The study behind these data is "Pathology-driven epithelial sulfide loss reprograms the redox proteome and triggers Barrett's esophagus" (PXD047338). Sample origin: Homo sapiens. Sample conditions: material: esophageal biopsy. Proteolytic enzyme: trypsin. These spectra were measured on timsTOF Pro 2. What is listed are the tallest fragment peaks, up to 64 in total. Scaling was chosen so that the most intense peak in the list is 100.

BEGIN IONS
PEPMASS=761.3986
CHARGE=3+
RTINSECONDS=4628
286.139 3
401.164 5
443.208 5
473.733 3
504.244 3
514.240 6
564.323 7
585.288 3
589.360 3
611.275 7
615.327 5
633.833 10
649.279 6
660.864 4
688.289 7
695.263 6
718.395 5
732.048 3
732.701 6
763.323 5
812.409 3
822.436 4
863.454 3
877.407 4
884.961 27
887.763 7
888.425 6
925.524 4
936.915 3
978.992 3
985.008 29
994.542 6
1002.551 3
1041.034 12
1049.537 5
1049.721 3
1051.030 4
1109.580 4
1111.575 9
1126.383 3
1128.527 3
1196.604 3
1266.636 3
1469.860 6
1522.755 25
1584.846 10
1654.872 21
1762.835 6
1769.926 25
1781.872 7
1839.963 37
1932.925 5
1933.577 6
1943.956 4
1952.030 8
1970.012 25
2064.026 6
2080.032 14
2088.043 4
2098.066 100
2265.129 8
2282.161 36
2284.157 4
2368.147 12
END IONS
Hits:
#1 ALEEANADLEVKIRDW(+31.99)HLK (confidence 35%)
Neutral mass: 2281.174 Da
Matched peaks: 443.208 b4, 564.323 y8++, 611.275 b6-NH3, 615.327 y4, 884.961 y14++, 985.008 y16++, 1041.034 y17-NH3++, 1049.537 y17++, 1266.636 b12-NH3, 1654.872 y13, 1839.963 y15, 2080.032 y17-H2O, 2098.066 y17, 2282.161 p